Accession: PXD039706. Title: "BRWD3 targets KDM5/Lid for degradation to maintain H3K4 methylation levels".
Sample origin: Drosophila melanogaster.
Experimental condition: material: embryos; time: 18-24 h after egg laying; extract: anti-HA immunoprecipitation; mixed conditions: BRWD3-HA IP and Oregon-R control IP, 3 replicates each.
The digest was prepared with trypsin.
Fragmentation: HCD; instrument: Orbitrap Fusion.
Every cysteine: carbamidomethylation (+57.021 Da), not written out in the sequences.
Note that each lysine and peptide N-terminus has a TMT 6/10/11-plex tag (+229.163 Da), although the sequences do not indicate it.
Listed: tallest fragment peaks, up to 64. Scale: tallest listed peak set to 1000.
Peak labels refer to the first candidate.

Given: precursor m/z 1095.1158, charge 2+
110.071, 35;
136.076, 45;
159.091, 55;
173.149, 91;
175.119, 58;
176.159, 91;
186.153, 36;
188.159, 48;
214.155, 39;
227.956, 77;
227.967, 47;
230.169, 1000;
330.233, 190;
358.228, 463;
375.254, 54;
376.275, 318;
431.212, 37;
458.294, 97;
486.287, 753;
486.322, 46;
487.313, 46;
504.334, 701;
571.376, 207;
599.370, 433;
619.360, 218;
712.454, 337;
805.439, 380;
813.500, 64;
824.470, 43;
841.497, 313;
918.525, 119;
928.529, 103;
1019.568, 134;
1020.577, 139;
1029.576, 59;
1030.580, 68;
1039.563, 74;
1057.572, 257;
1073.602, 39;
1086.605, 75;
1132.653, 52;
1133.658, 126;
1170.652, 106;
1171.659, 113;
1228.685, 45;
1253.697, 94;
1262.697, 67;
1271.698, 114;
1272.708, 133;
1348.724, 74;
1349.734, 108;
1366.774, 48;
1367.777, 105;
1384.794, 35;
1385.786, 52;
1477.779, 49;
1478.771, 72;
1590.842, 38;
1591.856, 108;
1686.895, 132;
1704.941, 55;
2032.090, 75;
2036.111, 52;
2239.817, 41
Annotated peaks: 159.091 imm. W | 230.169 cleaved tag | 330.233 a1 | 358.228 b1 | 376.275 y1 | 431.212 int(SEIT) | 458.294 a2 | 486.287 b2 | 486.322 y2-18 | 504.334 y2 | 571.376 a3 | 599.370 b3 | 619.360 y3 | 712.454 b4 | 805.439 y4 | 813.500 a5 | 824.470 b5-17 | 841.497 b5 | 918.525 y5 | 928.529 b6 | 1019.568 y6 | 1020.577 y6 M+1 | 1029.576 a7 | 1030.580 a7 M+1 | 1039.563 b7-18 | 1057.572 b7 | 1086.605 p-17(2+) | 1132.653 y7 | 1170.652 b8 | 1171.659 b8 M+1 | 1253.697 b9-18 | 1271.698 b9 | 1272.708 b9 M+1 | 1348.724 y9 | 1349.734 y9 M+1 | 1366.774 b10-18 | 1384.794 b10 | 1385.786 b10 M+1 | 1477.779 y10 | 1478.771 y10 M+1 | 1590.842 y11
Putative peptide: QQILESEITIWDQK, 0.99
Modified residues: only the fixed ones
Mass error: +1.1 ppm
Bonds covered: 13 of 13
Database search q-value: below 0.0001
From protein: Karst, isoform E (kst, A8JNJ6)
Protein's organism: Drosophila melanogaster
Measured neutral mass: 2188.217 Da